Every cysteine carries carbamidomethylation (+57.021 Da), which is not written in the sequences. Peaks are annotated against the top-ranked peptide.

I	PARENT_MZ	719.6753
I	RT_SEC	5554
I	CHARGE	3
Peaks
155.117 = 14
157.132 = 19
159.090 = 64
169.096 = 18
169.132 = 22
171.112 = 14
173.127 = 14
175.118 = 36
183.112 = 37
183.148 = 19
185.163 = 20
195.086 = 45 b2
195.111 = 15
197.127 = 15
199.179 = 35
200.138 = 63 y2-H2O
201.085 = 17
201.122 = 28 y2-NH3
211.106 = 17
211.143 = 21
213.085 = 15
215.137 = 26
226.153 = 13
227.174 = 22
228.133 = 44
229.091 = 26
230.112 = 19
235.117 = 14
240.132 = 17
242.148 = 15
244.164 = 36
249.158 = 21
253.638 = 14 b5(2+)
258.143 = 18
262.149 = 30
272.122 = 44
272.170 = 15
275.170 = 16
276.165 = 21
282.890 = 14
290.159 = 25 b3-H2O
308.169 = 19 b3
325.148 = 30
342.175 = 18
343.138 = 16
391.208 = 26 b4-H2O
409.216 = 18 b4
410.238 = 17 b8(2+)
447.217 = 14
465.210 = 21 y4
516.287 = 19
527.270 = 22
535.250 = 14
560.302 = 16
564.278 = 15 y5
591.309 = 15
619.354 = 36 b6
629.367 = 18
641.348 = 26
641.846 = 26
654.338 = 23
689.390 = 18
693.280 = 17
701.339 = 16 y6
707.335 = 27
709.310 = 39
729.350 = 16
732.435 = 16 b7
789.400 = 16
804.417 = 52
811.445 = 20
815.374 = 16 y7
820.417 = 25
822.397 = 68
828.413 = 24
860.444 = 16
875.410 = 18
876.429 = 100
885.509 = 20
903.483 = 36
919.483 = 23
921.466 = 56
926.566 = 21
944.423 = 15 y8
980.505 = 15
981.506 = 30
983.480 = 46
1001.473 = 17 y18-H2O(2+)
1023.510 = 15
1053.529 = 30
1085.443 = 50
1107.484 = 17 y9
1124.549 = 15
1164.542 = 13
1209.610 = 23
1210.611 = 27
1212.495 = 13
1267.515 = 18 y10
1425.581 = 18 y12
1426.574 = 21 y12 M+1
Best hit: HGLTPLLSACYENHVSCAK [99%]
Elemental formula: C92H145N27O29S2
Calculated monoisotopic mass: 2156.0143 Da
Precursor mass error: -4.7 ppm
Backbone bonds with an ion: 14 of 18
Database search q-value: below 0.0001
Protein: Myotrophin (MTPN, A0A671WRJ5)
Location: 68-86
Organism: Sparus aurata
Neutral mass: 2156.004 Da
Stretches of unproven order: H1-G2, S16-K19

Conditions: Sample from Sparus aurata. Experimental condition: material: skin mucus; treatment: hypoxia. Digestion of the proteins employed trypsin. The instrument in this experiment was Q Exactive.